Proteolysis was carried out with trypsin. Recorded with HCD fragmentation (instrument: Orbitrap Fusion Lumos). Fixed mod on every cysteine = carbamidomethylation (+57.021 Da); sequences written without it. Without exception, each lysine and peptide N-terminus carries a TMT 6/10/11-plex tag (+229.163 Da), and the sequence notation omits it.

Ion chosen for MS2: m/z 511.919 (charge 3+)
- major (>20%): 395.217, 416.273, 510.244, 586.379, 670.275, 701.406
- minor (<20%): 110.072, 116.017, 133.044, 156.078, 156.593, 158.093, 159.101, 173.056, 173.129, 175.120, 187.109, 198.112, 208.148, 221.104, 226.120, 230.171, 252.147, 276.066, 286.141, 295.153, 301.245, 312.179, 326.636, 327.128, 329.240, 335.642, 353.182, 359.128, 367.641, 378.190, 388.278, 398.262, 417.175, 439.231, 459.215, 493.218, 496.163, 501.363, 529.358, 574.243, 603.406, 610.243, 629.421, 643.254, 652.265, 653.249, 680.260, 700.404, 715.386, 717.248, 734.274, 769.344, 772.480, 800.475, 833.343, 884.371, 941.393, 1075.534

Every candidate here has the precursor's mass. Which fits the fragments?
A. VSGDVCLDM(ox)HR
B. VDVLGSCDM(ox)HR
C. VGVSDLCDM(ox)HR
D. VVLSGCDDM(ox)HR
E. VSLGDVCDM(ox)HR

VSLGDVCDM(ox)HR, option E.

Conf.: very strong, 99%
Explained peaks:
* 175.120 = y(1)
* 312.179 = y(2)
* 156.593 = y(2)(2+)
* 459.215 = y(3)
* 574.243 = y(4)
* 734.274 = y(5)
* 367.641 = y(5)(2+)
* 833.343 = y(6)
* 417.175 = y(6)(2+)
* 329.240 = b(1)
* 416.273 = b(2)
* 529.358 = b(3)
* 586.379 = b(4)
* 701.406 = b(5)
* 800.475 = b(6)
* 1075.534 = b(8)
* 158.093 = y(1)-NH3
* 295.153 = y(2)-NH3
* 395.217 = y(3)-CH4SO
* 510.244 = y(4)-CH4SO
* 670.275 = y(5)-CH4SO
* 717.248 = y(5)-NH3
* 335.642 = y(5)-CH4SO(2+)
* 359.128 = y(5)-NH3(2+)
* 769.344 = y(6)-CH4SO
* 884.371 = y(7)-CH4SO
* 941.393 = y(8)-CH4SO
* 398.262 = b(2)-H2O
* 301.245 = a(1)
* 388.278 = a(2)
* 501.363 = a(3)
* 772.480 = a(6)
* 173.056 = GD internal
* 276.066 = CD internal
* 286.141 = LGD internal
* 110.072 = Imm-H
* 133.044 = Imm-C(cam)
* 230.171 = cleaved tag